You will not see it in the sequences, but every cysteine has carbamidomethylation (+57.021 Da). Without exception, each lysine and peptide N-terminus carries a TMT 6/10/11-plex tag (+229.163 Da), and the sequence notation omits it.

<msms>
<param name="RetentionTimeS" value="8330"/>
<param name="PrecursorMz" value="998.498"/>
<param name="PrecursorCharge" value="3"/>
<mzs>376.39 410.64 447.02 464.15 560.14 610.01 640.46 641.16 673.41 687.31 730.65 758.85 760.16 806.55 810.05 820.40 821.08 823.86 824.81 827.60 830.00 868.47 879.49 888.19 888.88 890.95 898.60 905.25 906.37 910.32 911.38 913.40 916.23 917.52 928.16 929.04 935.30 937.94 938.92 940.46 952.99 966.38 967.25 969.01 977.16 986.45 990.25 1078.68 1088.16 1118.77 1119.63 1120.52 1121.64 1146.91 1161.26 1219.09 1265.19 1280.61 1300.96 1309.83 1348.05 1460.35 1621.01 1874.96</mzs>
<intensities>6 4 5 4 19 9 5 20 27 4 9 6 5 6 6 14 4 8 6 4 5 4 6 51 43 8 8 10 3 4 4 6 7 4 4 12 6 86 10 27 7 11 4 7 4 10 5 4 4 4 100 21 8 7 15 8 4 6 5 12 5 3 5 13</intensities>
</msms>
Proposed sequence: LHIEYDDSEEWEVPSDFPSLK, probability 0.99
Molecular formula: C131[13C]8H203N27[15N]2O44 | Share of listed intensity explained: 59% | Neutral mass: 2992.472 Da | Order not shown by the fragments: L1-D7, S8-E10, S15-D16, P18-L20
Fragment matches:
ion	m/z
y1	376.39
y8 2+	560.14
y9 2+	610.01
y4	673.41
b10 2+	730.65
y5	820.40
b11 2+	823.86
b12-H2O 2+	879.49
b12 2+	888.88
y6-H2O	917.52
b13-H2O 2+	929.04
b13 2+	937.94
y14 2+	940.46
b14 2+	986.45
b16-H2O 2+	1078.68
y8	1119.63
y8 isotope	1120.52
b17 2+	1161.26
b20 2+	1309.83
b13	1874.96

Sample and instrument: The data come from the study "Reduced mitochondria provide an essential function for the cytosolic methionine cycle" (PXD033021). The sample comes from Paratrimastix pyriformis. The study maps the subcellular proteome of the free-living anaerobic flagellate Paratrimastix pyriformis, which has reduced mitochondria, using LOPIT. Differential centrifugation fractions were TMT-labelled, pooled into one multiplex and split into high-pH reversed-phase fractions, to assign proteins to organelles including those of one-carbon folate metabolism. The digesting enzyme was trypsin. For these measurements the instrument was Orbitrap Fusion and fragmentation was done by CID. Fragment tolerance: 0.5 m/z.